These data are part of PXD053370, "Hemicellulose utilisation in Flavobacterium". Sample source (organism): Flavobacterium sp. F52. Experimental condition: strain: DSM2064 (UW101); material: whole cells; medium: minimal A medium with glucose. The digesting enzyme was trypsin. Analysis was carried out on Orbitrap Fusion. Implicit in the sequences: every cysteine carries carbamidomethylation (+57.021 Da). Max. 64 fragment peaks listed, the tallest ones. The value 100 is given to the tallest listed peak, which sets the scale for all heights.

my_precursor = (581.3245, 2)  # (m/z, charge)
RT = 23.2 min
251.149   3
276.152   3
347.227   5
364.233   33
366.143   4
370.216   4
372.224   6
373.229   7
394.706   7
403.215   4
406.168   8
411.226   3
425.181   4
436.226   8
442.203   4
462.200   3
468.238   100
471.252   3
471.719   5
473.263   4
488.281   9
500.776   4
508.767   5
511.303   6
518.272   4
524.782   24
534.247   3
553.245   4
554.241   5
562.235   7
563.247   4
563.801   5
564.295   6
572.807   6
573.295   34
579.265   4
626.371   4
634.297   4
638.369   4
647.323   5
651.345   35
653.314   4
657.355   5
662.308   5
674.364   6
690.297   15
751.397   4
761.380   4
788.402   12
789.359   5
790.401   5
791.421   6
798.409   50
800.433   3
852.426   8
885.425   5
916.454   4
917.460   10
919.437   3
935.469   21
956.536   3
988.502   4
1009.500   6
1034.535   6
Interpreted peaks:
* 468.24 = y7++
* 798.41 = y6
* 651.35 = y5
* 364.23 = b3
* 524.78 = y8++
* 935.47 = y7
* 788.40 = b6
* 488.28 = y4
* 406.17 = internal YNQ
* 394.71 = b6++
* 562.24 = internal HFYN
* 572.81 = precursor-NH3++
* 511.30 = b4
* 674.36 = b5
* 916.45 = b7
* 425.18 = internal FYN
* 251.15 = internal LH
* 471.25 = y4-NH3
Best hit: LLHFYNQVK [confident, 99%]
Calculated mass: 1160.6342 Da | Intensity explained: 57% | Backbone bonds with an ion: 7 of 8 | Observed mass: 1160.634 Da | Stretches of unproven order: V8-K9